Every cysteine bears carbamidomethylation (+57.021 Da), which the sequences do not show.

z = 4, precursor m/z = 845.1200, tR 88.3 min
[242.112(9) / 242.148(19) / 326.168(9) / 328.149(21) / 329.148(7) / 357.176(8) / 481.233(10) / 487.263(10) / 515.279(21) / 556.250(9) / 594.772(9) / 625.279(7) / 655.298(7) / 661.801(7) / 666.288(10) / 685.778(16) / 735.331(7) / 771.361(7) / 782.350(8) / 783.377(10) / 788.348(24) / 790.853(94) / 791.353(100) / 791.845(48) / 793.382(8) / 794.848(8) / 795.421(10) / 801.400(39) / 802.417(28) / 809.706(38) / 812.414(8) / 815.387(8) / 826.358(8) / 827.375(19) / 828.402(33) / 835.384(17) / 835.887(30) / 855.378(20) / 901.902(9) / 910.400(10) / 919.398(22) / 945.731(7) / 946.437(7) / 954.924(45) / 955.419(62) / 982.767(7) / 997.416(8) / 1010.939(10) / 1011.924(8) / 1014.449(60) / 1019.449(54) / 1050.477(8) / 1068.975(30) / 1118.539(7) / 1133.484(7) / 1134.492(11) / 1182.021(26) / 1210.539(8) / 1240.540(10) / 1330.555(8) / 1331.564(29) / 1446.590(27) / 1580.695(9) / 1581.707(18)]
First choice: STANGPDKNEPEVEAEQPLCSSQSQCKEEK via the M+1 peak
Match confidence: 85%
Not ruled out: -
Modified residues: only the fixed ones
Share of listed intensity explained: 55%
Protein's organism: Homo sapiens
Precursor neutral mass: 3376.451 Da (M+1 peak)
Order not shown by the fragments: S1-G5, P6-K8, N9-E10, E16-Q17, P18-L19, S21-K30
Annotated peaks:
791.353: y13++ M+1
790.853: y13++
955.419: y16++ M+1
1014.449: b10
1019.449: y17++
954.924: y16++
1068.975: y18++
1182.021: y20++
788.348: y20+++
919.398: y15++
515.279: y4-H2O
1581.707: y13 M+1
685.778: y11++
1010.939: y17-NH3++
910.400: y15-H2O++
1240.540: b12
1580.695: y13
326.168: internal PEV
242.112: b3-H2O
556.250: b11++
997.416: b10-NH3
1210.539: y10
826.358: b16-NH3++
782.350: y13-NH3++
661.801: b13-NH3++
1133.484: y19++
771.361: b8
982.767: y25+++

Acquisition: Organism: Homo sapiens. Sample conditions: material: glioblastoma cell line cells. Frag. method: HCD.